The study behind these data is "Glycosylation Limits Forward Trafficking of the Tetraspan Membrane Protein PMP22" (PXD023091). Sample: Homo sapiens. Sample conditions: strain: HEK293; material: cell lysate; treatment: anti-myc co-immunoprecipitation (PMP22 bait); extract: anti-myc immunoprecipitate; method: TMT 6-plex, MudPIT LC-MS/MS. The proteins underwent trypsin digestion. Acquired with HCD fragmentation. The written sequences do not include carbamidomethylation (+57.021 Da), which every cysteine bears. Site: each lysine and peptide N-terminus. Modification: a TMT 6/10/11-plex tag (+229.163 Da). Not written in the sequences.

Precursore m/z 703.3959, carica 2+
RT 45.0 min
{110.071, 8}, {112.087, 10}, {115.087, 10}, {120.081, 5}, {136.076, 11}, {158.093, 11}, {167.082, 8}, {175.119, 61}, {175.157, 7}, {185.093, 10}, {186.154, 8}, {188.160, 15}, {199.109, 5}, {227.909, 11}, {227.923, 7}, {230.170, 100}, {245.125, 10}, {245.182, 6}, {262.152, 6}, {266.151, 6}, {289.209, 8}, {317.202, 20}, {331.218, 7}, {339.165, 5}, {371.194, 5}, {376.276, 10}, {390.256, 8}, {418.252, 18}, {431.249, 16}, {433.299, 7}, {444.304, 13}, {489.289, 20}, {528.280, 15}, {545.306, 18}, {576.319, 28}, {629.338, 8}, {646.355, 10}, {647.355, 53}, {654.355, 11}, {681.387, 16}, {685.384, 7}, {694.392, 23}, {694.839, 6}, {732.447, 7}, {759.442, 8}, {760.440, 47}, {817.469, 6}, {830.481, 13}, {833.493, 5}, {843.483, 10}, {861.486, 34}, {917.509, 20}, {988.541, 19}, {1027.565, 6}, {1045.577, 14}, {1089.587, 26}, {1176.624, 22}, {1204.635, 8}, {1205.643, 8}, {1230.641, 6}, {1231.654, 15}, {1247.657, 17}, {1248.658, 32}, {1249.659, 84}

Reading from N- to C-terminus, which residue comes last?
The residue is arginine (R).

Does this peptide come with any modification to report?
The answer is no.

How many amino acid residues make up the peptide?
Length: 12 residues.

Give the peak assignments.
y1 +R (175.119) | y2 +S (262.152) | y5 +PSV (545.306) | y6 +T (646.355) | y7 +I (759.442) | y8 +A (830.481) | y9 +S (917.509) | y10 +A (988.541) | y11 +T (1089.587) | b1 +S (317.202) | b2 +T (418.252) | b3 +A (489.289) | b4 +S (576.319) | b5 +A (647.355) | b6 +I (760.440) | b7 +T (861.486) | b9 +PS (1045.577) | y1-NH3 (158.093) | y2-NH3 (245.125) | y5-NH3 (528.280) | b5-H2O (629.338) | b7-H2O (843.483) | b9-H2O (1027.565) | a1 (289.209) | a2 (390.256) | a6 (732.447) | a7 (833.493) | parent-H2O++ (694.392) | PS-H2O internal (167.082) | PS internal (185.093) | TP internal (199.109) | PSVS internal (371.194) | Imm-R-NH3 (112.087) | tag ion (230.170)

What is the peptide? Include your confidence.
STASAITPSVSR (99%)

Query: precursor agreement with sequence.
Theoretical m/z = 703.3961, thus error = -0.2 ppm.

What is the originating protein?
Keratin, type II cytoskeletal 5 (KRT5, P13647), residues 18 to 29.

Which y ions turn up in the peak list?
y1, y2, y5, y6, y7, y8, y9, y10 and y11.

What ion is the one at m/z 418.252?
Ion: b2. m/z: 418.252. Corresponds to the first 2 residues (ST), charge 1+.